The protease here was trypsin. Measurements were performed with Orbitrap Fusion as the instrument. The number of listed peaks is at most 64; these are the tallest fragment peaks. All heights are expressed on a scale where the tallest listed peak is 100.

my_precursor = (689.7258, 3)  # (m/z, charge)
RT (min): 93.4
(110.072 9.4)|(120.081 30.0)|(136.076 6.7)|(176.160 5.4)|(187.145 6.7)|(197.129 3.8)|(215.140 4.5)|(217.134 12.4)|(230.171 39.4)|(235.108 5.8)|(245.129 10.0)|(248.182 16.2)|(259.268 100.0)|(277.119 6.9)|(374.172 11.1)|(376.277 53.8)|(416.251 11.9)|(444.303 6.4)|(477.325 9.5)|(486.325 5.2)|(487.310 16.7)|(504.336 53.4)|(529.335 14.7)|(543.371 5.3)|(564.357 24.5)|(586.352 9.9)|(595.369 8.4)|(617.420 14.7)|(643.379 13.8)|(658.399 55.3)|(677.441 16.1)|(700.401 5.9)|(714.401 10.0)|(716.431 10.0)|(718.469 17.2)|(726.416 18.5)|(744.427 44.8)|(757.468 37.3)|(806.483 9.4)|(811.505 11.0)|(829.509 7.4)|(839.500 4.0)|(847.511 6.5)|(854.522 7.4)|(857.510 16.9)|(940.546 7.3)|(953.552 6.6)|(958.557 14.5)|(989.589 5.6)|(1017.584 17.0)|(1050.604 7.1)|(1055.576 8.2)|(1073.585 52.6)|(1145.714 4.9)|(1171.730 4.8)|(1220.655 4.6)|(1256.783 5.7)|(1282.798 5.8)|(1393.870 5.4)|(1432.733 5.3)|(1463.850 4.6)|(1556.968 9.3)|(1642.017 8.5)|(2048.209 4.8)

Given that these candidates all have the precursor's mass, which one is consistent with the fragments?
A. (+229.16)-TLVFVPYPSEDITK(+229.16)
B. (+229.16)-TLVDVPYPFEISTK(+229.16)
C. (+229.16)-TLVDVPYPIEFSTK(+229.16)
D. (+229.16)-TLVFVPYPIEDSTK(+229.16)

(+229.16)-TLVDVPYPFEISTK(+229.16), candidate B.

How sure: fairly confident
Identified fragments: [(120.08, "Imm-F"), (136.08, "Imm-Y"), (230.17, "cleaved tag"), (374.17, "PFE internal"), (376.28, "y1"), (444.30, "b2"), (477.33, "y2"), (543.37, "b3"), (564.36, "y3"), (658.40, "b4"), (677.44, "y4"), (757.47, "b5"), (806.48, "y5"), (854.52, "b6"), (953.55, "y6"), (989.59, "a7"), (1017.58, "b7"), (1050.60, "y7")]
Likely also present: (+229.16)-WLGGTLTNFETIQK(+229.16), 3+, precursor 689.39. Ions: y2 504.34, b2 529.34, b3 586.35, y3 617.42, b4 643.38, y4 718.47, b5 744.43, y5 847.51, b6 857.51, b7 958.56